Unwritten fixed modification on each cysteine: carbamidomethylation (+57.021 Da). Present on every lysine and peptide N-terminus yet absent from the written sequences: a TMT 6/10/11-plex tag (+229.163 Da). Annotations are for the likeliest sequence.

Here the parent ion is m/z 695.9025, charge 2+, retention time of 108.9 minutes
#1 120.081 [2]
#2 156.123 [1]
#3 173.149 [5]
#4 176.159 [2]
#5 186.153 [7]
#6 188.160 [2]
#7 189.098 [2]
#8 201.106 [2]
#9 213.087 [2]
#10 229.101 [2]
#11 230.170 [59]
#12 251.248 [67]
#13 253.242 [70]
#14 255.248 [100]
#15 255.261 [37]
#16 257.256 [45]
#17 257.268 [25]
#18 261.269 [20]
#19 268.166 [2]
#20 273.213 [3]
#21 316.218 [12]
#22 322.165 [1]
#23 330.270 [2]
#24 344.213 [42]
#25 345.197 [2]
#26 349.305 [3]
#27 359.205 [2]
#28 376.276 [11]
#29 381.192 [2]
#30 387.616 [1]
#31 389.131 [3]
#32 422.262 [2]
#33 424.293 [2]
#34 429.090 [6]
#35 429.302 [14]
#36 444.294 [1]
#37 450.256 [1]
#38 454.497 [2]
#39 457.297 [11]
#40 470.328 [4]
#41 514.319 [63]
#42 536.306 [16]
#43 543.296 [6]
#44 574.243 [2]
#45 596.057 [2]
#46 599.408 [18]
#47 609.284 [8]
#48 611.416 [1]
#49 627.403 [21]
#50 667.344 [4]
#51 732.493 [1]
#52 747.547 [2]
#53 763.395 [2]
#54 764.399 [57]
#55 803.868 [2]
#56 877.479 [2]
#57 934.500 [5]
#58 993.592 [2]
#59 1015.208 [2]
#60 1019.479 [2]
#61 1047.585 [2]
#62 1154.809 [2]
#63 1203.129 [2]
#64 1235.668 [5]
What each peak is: b3 = 514.319 | tag ion = 230.170 | y4 = 764.399 | b1 = 344.213 | b4 = 627.403 | a4 = 599.408 | y2 = 536.306 | a2 = 429.302 | a1 = 316.218 | y1 = 376.276 | b2 = 457.297 | y6 = 934.500 | y3 = 667.344 | int(PMC) = 389.131 | int(GIP) = 268.166 | y5 = 877.479 | y7 = 1047.585
Assignment: NIGIPMCK, 99%
Precursor mass error: +1.9 ppm
Matched intensity: 42%
Cleavages seen: 7 of 7
Observed mass: 1389.790 Da
Residues whose order the peaks leave open: none

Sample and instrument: The biological material was derived from Cyprinodon variegatus. Recorded for this sample: run type: fraction series; material: liver; sex: male; TMT mix: 5 ethinyl estradiol 100 ng/L pools and 5 solvent control (DMSO) pools; time: 7 days exposure. Enzyme: trypsin. Run on LTQ Orbitrap Elite.